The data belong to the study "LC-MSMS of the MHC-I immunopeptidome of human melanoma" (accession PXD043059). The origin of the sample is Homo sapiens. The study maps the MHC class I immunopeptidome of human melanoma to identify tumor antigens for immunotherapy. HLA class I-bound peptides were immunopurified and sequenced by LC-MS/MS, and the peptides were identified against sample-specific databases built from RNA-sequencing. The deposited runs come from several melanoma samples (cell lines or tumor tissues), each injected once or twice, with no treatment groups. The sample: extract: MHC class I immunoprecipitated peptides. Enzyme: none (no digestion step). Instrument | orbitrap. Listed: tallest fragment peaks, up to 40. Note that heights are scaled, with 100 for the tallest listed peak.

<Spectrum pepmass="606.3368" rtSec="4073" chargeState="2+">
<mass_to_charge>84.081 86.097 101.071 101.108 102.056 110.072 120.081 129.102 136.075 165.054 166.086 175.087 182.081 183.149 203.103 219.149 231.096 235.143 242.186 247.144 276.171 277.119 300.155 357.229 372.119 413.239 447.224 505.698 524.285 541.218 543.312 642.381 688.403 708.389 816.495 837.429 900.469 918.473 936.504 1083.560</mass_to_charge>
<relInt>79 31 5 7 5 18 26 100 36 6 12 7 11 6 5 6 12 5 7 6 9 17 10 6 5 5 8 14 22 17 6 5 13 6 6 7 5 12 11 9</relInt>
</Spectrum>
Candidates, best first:
  KFVEALKTEF (prob. 0.99)
Modified residues: none | Chemical formula: C58H90N12O16 | Calculated mass: 1210.6598 Da | Intensity explained: 46% | Bond coverage: 7 of 9 | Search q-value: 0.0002 | Protein: Phosphomannomutase 1 (PMM1, Q92871) | Neutral mass: 1210.659 Da | Residues the ladder does not order: A5-L6, T8-E9
Explained peaks:
ion	m/z
y1	166.09
y6	708.39
y7	837.43
y8	936.50
y9	1083.56
b2	276.17
b6	688.40
b7	816.50
y2-H2O	277.12
b3-H2O	357.23
a1	101.11
int VEA	300.16
int VEAL	413.24
int FVEA	447.22
K-NH3 immonium	84.08
L/I immonium	86.10
E immonium	102.06
F immonium	120.08